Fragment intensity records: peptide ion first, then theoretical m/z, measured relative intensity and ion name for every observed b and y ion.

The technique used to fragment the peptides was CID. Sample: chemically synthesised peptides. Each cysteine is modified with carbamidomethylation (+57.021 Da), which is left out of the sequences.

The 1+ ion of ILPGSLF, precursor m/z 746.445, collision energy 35
324.23 1 b(3)
381.25 5 b(4)
423.22 3 y(4)
468.28 2 b(5)
520.28 100 y(5)
581.37 15 b(6)

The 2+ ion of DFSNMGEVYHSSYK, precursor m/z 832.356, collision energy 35
263.10 4 b(2)
310.18 3 y(2)
350.13 2 b(3)
397.21 6 y(3)
464.18 4 b(4)
484.24 27 y(4)
535.25 2 y(9)^2+
590.74 1 b(10)^2+
595.22 18 b(5)
600.77 5 y(10)^2+
621.30 29 y(5)
634.26 2 b(11)^2+
652.24 3 b(6)
657.79 17 y(11)^2+
701.31 42 y(12)^2+
759.30 2 b(13)^2+
774.84 63 y(13)^2+
781.28 6 b(7)
784.36 56 y(6)
880.35 7 b(8)
883.43 38 y(7)
1012.47 15 y(8)
1043.41 6 b(9)
1069.49 100 y(9)
1180.47 23 b(10)
1200.54 27 y(10)
1267.50 8 b(11)
1314.58 10 y(11)
1354.54 6 b(12)
1401.61 8 y(12)
1517.60 8 b(13)

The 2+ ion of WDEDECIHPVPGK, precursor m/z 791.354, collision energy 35
301.19 77 y(3)
302.11 15 b(2)
317.69 2 y(6)^2+
400.26 4 y(4)
431.16 4 b(3)
454.24 4 y(8)^2+
497.31 55 y(5)
518.77 2 y(9)^2+
546.18 9 b(4)
576.28 4 y(10)^2+
591.73 9 b(9)^2+
634.37 26 y(6)
640.80 30 y(11)^2+
675.23 4 b(5)
689.79 3 b(11)^2+
698.31 14 y(12)^2+
718.30 2 b(12)^2+
747.45 13 y(7)
835.26 5 b(6)
907.48 13 y(8)
948.34 11 b(7)
1036.52 18 y(9)
1085.40 73 b(8)
1151.55 12 y(10)
1280.59 7 y(11)
1281.52 100 b(10)
1378.57 2 b(11)
1395.62 2 y(12)
1435.59 1 b(12)

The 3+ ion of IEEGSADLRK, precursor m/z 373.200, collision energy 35
208.65 8 y(3)^2+
243.13 27 b(2)
301.68 2 y(5)^2+
345.20 2 y(6)^2+
416.30 3 y(3)
429.20 38 b(4)
438.23 100 y(8)^2+
502.75 72 y(9)^2+
531.32 2 y(4)
702.29 1 b(7)

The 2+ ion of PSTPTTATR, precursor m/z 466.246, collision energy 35
185.09 6 b(2)
286.14 7 b(3)
323.68 1 y(6)^2+
347.20 4 y(3)
374.20 9 y(7)^2+
448.25 100 y(4)
549.30 3 y(5)
646.35 55 y(6)
747.40 22 y(7)
834.43 7 y(8)

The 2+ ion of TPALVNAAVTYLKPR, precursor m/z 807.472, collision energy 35
270.14 6 b(3)
272.17 11 y(2)
383.23 12 b(4)
400.27 17 y(3)
482.30 11 b(5)
513.35 9 y(4)
566.83 11 y(10)^2+
596.34 5 b(6)
616.36 8 y(11)^2+
667.38 9 b(7)
672.90 33 y(12)^2+
676.41 22 y(5)
708.42 16 y(13)^2+
720.42 9 b(14)^2+
738.41 6 b(8)
756.95 20 y(14)^2+
777.46 48 y(6)
837.48 11 b(9)
876.53 39 y(7)
938.53 3 b(10)
947.57 47 y(8)
1018.60 34 y(9)
1101.59 17 b(11)
1132.65 100 y(10)
1214.68 16 b(12)
1231.72 42 y(11)
1342.77 6 b(13)
1344.80 6 y(12)
1415.84 9 y(13)

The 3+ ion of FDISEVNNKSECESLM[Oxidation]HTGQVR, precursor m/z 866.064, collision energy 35
349.19 7 y(6)^2+
376.19 3 b(3)
402.25 3 y(3)
422.71 3 y(7)^2+
459.27 17 y(4)
463.22 3 b(4)
479.25 7 y(8)^2+
522.77 20 y(9)^2+
524.26 3 b(9)^2+
560.32 37 y(5)
587.29 10 y(10)^2+
592.26 10 b(5)
632.30 7 b(11)^2+
667.30 23 y(11)^2+
691.33 10 b(6)
697.37 37 y(6)
712.31 10 b(12)^2+
731.82 10 y(12)^2+
775.34 27 y(13)^2+
776.83 13 b(13)^2+
805.37 10 b(7)
820.35 27 b(14)^2+
839.39 97 y(14)^2+
844.41 100 y(7)
896.41 17 y(15)^2+
919.42 7 b(8)
950.41 10 b(16)^2+
953.43 50 y(16)^2+
957.49 7 y(8)
1002.96 30 y(17)^2+
1018.94 10 b(17)^2+
1044.53 17 y(9)
1047.51 13 b(9)
1067.49 23 y(18)^2+
1069.46 17 b(18)^2+
1111.00 73 y(19)^2+
1134.54 7 b(10)
1162.00 10 b(20)^2+
1167.54 20 y(20)^2+
1173.57 7 y(10)
1211.54 17 b(21)^2+
1225.06 7 y(21)^2+
1263.59 10 b(11)
1333.60 7 y(11)
1552.66 7 b(13)

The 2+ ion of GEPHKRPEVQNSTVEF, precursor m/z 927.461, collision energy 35
421.18 4 b(4)
495.24 2 y(4)
549.28 5 b(5)
636.83 3 b(11)^2+
680.34 4 b(12)^2+
696.32 1 y(6)
705.38 13 b(6)
717.37 3 y(12)^2+
730.87 15 b(13)^2+
780.40 66 b(14)^2+
785.90 2 y(13)^2+
824.38 2 y(7)
834.43 100 y(14)^2+
844.92 67 b(15)^2+
931.47 2 b(8)
1030.54 11 b(9)
1149.54 10 y(10)
1158.60 10 b(10)
1272.64 4 b(11)
1305.64 16 y(11)
1359.68 1 b(12)
1433.74 7 y(12)
1559.79 1 b(14)
1570.80 2 y(13)

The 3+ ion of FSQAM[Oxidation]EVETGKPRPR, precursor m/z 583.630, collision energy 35
235.11 6 b(2)
272.17 2 y(2)
327.21 2 y(5)^2+
363.17 4 b(3)
406.25 17 y(7)^2+
434.20 6 b(4)
470.77 12 y(8)^2+
525.33 4 y(4)
658.34 47 y(11)^2+
693.86 100 y(12)^2+
710.44 1 y(6)
757.89 66 y(13)^2+
787.89 1 b(14)^2+
801.41 33 y(14)^2+
811.49 2 y(7)
938.39 1 b(8)